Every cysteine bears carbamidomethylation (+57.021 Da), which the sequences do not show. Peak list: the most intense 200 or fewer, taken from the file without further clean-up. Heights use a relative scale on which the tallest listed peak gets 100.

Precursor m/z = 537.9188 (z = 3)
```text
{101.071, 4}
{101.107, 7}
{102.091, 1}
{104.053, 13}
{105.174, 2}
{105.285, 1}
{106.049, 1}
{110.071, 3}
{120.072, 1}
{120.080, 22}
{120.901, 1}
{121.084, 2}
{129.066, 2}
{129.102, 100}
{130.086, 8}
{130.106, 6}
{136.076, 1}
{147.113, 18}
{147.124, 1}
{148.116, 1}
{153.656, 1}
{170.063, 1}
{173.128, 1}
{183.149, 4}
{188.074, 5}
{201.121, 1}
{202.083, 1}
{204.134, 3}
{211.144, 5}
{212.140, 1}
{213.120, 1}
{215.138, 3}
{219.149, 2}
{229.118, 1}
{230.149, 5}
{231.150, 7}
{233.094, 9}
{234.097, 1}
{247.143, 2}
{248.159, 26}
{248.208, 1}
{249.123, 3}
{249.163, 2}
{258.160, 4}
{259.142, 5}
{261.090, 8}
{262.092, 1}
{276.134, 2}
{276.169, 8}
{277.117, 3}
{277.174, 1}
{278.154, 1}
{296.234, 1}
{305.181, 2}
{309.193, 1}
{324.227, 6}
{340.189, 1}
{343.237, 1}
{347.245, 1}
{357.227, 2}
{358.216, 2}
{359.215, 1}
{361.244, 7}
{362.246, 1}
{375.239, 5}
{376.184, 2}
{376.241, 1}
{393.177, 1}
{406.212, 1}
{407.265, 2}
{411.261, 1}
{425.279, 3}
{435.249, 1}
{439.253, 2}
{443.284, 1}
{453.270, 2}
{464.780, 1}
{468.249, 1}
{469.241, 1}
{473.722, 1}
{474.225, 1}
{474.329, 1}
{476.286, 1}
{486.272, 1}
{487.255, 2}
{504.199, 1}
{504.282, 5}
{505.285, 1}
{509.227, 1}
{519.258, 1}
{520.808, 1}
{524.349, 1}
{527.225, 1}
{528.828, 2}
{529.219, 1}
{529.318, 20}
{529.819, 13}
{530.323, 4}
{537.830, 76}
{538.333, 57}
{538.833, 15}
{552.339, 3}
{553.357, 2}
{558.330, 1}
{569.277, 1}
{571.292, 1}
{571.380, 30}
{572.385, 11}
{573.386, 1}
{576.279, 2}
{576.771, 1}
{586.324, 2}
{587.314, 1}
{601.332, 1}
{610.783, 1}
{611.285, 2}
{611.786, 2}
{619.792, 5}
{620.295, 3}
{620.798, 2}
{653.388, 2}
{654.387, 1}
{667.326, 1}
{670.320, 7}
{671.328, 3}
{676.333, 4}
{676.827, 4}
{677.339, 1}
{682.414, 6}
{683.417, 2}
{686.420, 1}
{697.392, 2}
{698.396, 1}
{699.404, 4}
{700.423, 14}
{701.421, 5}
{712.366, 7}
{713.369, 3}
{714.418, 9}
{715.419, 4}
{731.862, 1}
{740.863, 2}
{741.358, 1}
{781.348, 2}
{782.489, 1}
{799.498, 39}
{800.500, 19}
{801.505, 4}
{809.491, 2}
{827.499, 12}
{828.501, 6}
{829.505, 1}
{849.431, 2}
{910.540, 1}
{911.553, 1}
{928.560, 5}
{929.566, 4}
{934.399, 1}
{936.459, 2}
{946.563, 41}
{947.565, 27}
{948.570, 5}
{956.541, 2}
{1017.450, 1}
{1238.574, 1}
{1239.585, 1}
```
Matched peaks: y1 147.11, y2 204.13, y3 305.18, y4 468.25, y6 712.37, y7 849.43, y8 936.46, y9 2+ 519.26, y10 2+ 576.28, y11 1238.57, y11 2+ 619.79, y12 2+ 676.33, y13 2+ 740.86, b2 261.09, y1-H2O 129.10, y1-NH3 130.09, y11-H2O 2+ 610.78, y11-NH3 2+ 611.29, y12-H2O 2+ 667.33, y13-H2O 2+ 731.86, a2 233.09, immonium K 101.11, immonium M 104.05, immonium H 110.07, immonium F 120.08, immonium Y 136.08, immonium F M+1 121.08, y1-H2O M+1 130.11, y1 M+1 148.12, a2 M+1 234.10, b2 M+1 262.09, y11-NH3 2+ M+1 611.79, y11 2+ M+1 620.30, y11 2+ M+2 620.80, y6 M+1 713.37, y13 2+ M+1 741.36, y11 M+1 1239.59
Best candidate: MEISNTSHPFYTGK, 99%
Modifications: none; Formula: C71H106N18O23S; Monoisotopic mass: 1610.7399 Da; Intensity explained: 27%; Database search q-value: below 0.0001; Taxon: Bacteroides intestinalis
Likely interfering peptide: KFVEPLITK, charge 2, m/z 537.83; its peaks: y2 248.16, b2 276.17, y3 361.24, b3 375.24, y4 474.33, b4 504.28, y5 571.38, b5 601.33, y6 700.42, b6 714.42, b7 827.50, y8 946.56

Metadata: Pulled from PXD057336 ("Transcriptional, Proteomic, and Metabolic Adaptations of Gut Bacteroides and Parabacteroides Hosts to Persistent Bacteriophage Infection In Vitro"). Proteolytic enzyme: trypsin. The instrument in this experiment was Orbitrap Exploris 480; ions were fragmented by HCD.